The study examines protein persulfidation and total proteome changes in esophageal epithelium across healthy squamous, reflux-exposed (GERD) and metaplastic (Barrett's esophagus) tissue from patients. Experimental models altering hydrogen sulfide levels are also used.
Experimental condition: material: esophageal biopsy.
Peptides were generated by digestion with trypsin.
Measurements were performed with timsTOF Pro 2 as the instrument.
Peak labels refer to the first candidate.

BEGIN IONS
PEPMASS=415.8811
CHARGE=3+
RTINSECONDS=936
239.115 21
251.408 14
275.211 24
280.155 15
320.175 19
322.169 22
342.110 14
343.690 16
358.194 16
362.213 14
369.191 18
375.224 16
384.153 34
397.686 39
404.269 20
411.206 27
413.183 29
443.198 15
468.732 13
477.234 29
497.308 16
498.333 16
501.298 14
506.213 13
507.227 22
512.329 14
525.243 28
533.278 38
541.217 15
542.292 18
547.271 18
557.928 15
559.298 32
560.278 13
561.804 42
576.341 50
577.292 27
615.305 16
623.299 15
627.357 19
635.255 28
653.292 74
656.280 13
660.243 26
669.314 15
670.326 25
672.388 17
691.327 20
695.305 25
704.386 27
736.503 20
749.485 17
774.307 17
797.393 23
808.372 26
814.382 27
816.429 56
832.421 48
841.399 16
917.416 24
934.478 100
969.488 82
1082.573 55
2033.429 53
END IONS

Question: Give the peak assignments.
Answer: 275.21 y2 +KK, 704.39 y5 +QWD, 832.42 y6 +Q, 969.49 y7 +H, 1082.57 y8 +L, 670.33 b5, 559.30 y4-17, 343.69 y5-18^2, 533.28 y8-17^2, 525.24 b4-17, 653.29 b5-17

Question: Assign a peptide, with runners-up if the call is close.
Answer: {"YLHQQWDKK": "98%"}

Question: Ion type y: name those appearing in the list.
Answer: y2, y5, y6, y7 and y8.

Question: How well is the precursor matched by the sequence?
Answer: Against the calculated m/z of 415.8840, the error is -7.0 ppm.

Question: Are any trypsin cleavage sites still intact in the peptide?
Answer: The peptide has 1, after K8.